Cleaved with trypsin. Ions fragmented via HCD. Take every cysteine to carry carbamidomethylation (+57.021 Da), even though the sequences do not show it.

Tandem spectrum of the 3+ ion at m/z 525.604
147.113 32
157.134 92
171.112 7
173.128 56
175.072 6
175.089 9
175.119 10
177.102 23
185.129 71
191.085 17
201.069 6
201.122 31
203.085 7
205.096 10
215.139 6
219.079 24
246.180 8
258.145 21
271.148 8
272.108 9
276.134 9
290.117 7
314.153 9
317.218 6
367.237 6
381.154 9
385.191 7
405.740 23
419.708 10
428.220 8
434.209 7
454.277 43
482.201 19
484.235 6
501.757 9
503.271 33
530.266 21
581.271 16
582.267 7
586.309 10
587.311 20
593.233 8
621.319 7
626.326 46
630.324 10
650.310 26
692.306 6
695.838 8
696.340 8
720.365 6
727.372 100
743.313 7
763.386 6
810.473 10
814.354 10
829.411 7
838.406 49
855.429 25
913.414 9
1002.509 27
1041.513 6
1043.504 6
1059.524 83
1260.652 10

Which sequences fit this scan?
{"LAMSLGFQTGDHAVK": "99%"}

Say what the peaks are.
147.113 y1 | 157.134 a2 | 171.112 internal LG | 173.128 internal SL-28 | 175.089 internal AM-28 | 177.102 internal GF-28 | 185.129 b2 | 191.085 internal MS-28 | 201.069 internal MS-18 | 201.122 internal SL | 203.085 internal AM | 205.096 internal GF | 219.079 internal MS | 246.180 y2 | 258.145 internal SLG | 272.108 internal AMS-18 | 276.134 internal FQ | 290.117 internal AMS | 317.218 y3 | 381.154 internal GDHA | 385.191 b4-18 | 419.708 y8-17^2+ | 428.220 y8^2+ | 454.277 y4 | 501.757 y9^2+ | 530.266 y10^2+ | 621.319 y12-18^2+ | 626.326 y6 | 630.324 y12^2+ | 695.838 y13^2+ | 696.340 y13^2+ isotope | 727.372 y7 | 838.406 y8-17 | 855.429 y8 | 1002.509 y9 | 1041.513 y10-18 | 1059.524 y10

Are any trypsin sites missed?
No.

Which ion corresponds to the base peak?
Ion: y7. m/z: 727.372. Corresponds to the last 7 residues (TGDHAVK), charge 1+.

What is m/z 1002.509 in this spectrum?
m/z 1002.509 is identified as y9, representing the last 9 residues (FQTGDHAVK), charge 1+.

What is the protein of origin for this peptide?
Outer membrane protein beta-barrel domain-containing protein (B9G79_09355, A0A1Z3N8J2, Bdellovibrio bacteriovorus), residues 111 to 125.